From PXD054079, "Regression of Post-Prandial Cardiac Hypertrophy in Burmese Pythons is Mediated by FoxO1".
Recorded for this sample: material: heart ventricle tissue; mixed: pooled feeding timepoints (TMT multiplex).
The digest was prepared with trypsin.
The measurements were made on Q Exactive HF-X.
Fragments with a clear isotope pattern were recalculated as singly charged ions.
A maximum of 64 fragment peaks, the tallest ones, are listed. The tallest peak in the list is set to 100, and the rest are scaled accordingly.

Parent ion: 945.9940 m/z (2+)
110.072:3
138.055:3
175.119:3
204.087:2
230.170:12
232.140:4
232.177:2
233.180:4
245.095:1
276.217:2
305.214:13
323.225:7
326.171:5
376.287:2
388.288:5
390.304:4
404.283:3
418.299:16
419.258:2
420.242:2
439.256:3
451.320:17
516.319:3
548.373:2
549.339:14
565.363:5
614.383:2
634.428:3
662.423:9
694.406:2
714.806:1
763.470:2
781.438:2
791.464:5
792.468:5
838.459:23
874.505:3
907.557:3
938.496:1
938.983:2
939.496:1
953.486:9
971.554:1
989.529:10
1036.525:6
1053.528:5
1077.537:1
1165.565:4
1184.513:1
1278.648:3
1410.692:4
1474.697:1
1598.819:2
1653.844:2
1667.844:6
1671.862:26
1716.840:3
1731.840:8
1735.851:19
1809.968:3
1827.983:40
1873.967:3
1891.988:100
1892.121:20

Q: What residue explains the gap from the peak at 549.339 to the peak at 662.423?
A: Peak-to-peak difference 113.084; matches leucine or isoleucine (L/I), residue mass 113.084.

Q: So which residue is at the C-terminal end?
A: Lysine, i.e. K.

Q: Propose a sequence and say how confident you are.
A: (+304.21)-LMIEM(+15.99)DGSENK(+304.21) 99%

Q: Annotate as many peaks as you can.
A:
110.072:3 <?>
138.055:3 <?>
175.119:3 <?>
204.087:2 <?>
230.170:12 <?>
232.140:4 <?>
232.177:2 <?>
233.180:4 <?>
245.095:1 <?>
276.217:2 <?>
305.214:13 <tag ion>
323.225:7 <?>
326.171:5 <?>
376.287:2 <?>
388.288:5 <?>
390.304:4 <a1+>
404.283:3 <?>
418.299:16 <b1+>
419.258:2 <?>
420.242:2 <?>
439.256:3 <?>
451.320:17 <y1+>
516.319:3 <?>
548.373:2 <?>
549.339:14 <b2+>
565.363:5 <y2+>
614.383:2 <?>
634.428:3 <a3+>
662.423:9 <b3+>
694.406:2 <y3+>
714.806:1 <?>
763.470:2 <a4+>
781.438:2 <y4+>
791.464:5 <b4+>
792.468:5 <?>
838.459:23 <y5+>
874.505:3 <b5-CH4SO+>
907.557:3 <?>
938.496:1 <b5+>
938.983:2 <?>
939.496:1 <b5+ isotope>
953.486:9 <y6+>
971.554:1 <?>
989.529:10 <b6-CH4SO+>
1036.525:6 <y7-CH4SO+>
1053.528:5 <b6+>
1077.537:1 <?>
1165.565:4 <y8-CH4SO+>
1184.513:1 <?>
1278.648:3 <y9-CH4SO+>
1410.692:4 <?>
1474.697:1 <?>
1598.819:2 <?>
1653.844:2 <?>
1667.844:6 <?>
1671.862:26 <?>
1716.840:3 <?>
1731.840:8 <?>
1735.851:19 <?>
1809.968:3 <?>
1827.983:40 <?>
1873.967:3 <?>
1891.988:100 <?>
1892.121:20 <?>

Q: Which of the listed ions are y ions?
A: y1, y2, y3, y4, y5 and y6.

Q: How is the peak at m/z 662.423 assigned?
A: The peak at m/z 662.423 is the ion b3+, which here means the first 3 residues (LMI), charge 1+.

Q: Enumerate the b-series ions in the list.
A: b1, b2, b3, b4, b5 and b6.

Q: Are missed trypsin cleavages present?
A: There are none.